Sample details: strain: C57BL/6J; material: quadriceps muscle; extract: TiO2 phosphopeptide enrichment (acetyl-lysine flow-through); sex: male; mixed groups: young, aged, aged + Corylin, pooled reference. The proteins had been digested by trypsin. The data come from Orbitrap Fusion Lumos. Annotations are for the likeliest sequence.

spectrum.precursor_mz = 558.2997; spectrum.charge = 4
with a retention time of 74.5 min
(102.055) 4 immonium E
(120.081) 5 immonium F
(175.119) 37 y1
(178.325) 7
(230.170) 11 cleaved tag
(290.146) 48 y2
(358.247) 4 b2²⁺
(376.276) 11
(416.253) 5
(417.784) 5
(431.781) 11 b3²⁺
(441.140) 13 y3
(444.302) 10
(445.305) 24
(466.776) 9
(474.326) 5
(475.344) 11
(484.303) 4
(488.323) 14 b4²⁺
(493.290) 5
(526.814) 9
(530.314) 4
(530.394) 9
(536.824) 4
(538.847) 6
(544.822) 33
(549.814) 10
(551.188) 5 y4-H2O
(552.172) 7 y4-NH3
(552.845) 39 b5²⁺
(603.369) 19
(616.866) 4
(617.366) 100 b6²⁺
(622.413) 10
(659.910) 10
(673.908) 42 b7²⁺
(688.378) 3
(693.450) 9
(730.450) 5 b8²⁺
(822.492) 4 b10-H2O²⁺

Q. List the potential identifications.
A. (tmt)-K(tmt)QFLEELLTTQC(triox)DR, probability 0.90

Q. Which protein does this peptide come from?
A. Myosin regulatory light chain 11 (Myl11, P97457), residues 117 to 130; it is shared, with other genes numbering 1.

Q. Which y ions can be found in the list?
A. y1, y2 and y3.

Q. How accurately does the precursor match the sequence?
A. Expected m/z 558.3002; deviation -0.9 ppm.